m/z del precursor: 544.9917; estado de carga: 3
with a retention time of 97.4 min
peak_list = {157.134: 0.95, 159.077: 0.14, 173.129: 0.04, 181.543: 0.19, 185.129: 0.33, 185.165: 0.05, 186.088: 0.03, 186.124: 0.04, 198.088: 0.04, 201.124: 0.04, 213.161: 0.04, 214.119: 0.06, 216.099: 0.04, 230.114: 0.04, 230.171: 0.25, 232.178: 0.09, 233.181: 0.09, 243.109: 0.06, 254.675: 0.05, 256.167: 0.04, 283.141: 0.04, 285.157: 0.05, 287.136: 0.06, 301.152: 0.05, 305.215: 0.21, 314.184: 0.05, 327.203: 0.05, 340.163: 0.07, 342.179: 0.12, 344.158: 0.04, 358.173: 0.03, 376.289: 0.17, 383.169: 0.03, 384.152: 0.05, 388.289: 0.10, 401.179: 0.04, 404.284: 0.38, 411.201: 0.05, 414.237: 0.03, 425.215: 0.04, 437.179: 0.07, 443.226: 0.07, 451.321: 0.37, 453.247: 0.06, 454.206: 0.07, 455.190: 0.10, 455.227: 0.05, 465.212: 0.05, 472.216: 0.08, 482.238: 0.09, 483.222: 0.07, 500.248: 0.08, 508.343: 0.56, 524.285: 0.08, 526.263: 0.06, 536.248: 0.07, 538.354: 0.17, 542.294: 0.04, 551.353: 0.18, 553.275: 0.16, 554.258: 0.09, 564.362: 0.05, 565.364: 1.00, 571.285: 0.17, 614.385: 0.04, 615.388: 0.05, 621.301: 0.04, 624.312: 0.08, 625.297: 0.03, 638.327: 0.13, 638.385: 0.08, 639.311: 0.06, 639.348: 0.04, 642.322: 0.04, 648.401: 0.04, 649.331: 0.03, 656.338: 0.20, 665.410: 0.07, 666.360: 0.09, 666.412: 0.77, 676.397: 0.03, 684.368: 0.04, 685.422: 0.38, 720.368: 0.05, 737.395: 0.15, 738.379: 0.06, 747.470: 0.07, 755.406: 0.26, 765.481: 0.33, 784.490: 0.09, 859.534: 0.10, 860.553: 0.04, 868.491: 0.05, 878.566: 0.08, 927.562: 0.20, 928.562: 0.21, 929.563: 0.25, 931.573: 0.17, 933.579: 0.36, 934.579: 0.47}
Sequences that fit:
1. AIAGTGANVIVTGGK[+304.2071], probability 0.99
PTMs: a TMTpro tag on K15; Theoretical neutral mass: 1631.9531 Da; Backbone bonds with an ion: 11 of 14; Precursor neutral mass: 1631.953 Da; Residues whose order the peaks leave open: A1-I2, G4-T5, G6-A7
Fragment assignments: 157.13 a2, 159.08 internal GT, 173.13 internal VT-28, 185.13 b2, 185.17 internal VI-28, 186.09 internal AN, 186.12 internal NV-28, 198.09 internal GTG-18, 201.12 internal VT, 213.16 internal VI, 214.12 internal NV, 216.10 internal GTG, 230.11 internal AGT, 243.11 internal GAN, 254.68 y2^2, 256.17 b3, 285.16 internal ANV, 287.14 internal AGTG, 305.22 cleaved tag, 327.20 internal NVI, 342.18 internal GANV, 344.16 internal TGAN, 414.24 b5, 451.32 y1, 453.25 b6-18, 508.34 y2, 524.29 b7-18, 542.29 b7, 565.36 y3, 638.33 b8-18, 639.31 b8-17, 648.40 y4-18, 656.34 b8, 666.41 y4, 737.40 b9-18, 738.38 b9-17, 747.47 y5-18, 755.41 b9, 765.48 y5, 860.55 y6-18, 868.49 b10, 878.57 y6

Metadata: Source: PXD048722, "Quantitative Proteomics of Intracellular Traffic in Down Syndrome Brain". Sample source (organism): Mus musculus. The study asks whether chronic fluoxetine treatment in young adulthood changes the synaptic proteome of the cerebral cortex in the Ts65Dn Down syndrome mouse model compared with euploid littermates. Male trisomic and euploid mice received fluoxetine or water from 28 to 88 days of age (4 per group), and synaptic fractions were compared by multiplexed quantitative proteomics. Experimental condition: strain: Ts65Dn x B6C3F1 offspring; material: cerebral cortex synaptic fraction; extract: Triton-insoluble synaptic fraction. Proteolytic enzyme: trypsin. Mass spectrometer: Orbitrap Fusion.